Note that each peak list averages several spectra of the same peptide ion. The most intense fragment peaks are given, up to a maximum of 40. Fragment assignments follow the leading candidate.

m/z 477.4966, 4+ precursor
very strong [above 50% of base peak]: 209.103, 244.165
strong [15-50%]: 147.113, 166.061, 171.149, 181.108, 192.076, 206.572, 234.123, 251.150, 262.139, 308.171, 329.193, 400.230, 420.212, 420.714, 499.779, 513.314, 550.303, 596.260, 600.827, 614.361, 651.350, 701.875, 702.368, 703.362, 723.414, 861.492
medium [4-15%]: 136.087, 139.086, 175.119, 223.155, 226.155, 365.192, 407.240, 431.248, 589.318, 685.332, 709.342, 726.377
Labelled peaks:
y1 175.12
a2 181.11
b2 209.10
int AHV 308.17
y3 329.19
y4 400.23
int AHVV 407.24
y5 513.31
y6 614.36
Plausible peptides:
- HAHVVT[+79.9663]TTTHKTLAGPR, probability 35%
- HAHVVTT[+79.9663]TTHKTLAGPR, probability 20%
- HAHVVTTT[+79.9663]THKTLAGPR, probability 15%
- HAHVVTTTT[+79.9663]HKTLAGPR, probability 15%
The site of the modification is ambiguous.
Source protein: Serine hydroxymethyltransferase (glyA, P0A825) | Residues: 219-235

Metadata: The sample was obtained from Escherichia coli. Ions fragmented via HCD.